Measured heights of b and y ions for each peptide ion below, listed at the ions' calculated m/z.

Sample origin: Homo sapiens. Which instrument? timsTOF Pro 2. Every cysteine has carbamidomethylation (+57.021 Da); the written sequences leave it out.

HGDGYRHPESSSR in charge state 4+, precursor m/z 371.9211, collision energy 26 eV
(686.300 100) = b6
(530.199 93) = b5
(349.183 79) = y3
(367.136 79) = b4
(565.258 69) = y5
(662.310 60) = y6
(436.215 59) = y4
(343.654 58) = b6++
(262.151 36) = y2
(412.183 35) = b7++
(400.188 32) = y7++

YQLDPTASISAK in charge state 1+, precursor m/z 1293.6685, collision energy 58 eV
(505.298 100) = y5
(576.335 73) = y6
(1130.605 65) = y11
(774.436 47) = y8
(305.182 43) = y3
(876.410 43) = b8
(889.463 27) = y9
(789.378 25) = b7
(989.494 22) = b9
(1076.526 20) = b10

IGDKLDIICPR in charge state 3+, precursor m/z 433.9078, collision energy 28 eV
(527.319 100) = b5
(642.346 82) = b6
(414.235 81) = b4
(432.202 79) = y3
(773.397 73) = y6
(272.172 69) = y2
(545.286 48) = y4
(658.370 44) = y5
(886.482 37) = y7

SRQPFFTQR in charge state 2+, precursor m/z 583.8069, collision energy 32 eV
(404.225 100) = y3
(795.415 100) = y6
(551.294 95) = y4
(616.320 88) = b5
(864.436 73) = b7
(372.199 48) = b3
(992.495 38) = b8
(923.473 16) = y7

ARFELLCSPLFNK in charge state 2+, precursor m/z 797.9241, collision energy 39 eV
(261.156 100) = y2
(865.424 80) = y7
(408.224 75) = y3
(617.341 67) = b5
(977.487 57) = b8
(1448.735 49) = b12
(1187.624 44) = b10
(504.257 33) = b4
(890.455 33) = b7
(618.361 31) = y5
(730.425 29) = b6
(978.508 27) = y8
(1074.540 15) = b9
(1334.693 15) = b11
(1367.703 13) = y11

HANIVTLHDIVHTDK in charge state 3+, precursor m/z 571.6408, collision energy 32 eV
(436.230 100) = b4
(443.748 82) = b8++
(318.677 76) = b6++
(501.262 72) = b9++
(886.489 51) = b8
(1001.516 51) = b9
(749.430 47) = b7
(482.746 46) = y8++
(636.346 46) = b6
(964.485 45) = y8
(557.804 44) = b10++
(323.146 42) = b3
(414.217 37) = y7++
(535.299 35) = b5
(1178.616 23) = y10
(827.426 22) = y7
(712.399 18) = y6
(599.315 11) = y5
(500.246 9) = y4
(1077.569 9) = y9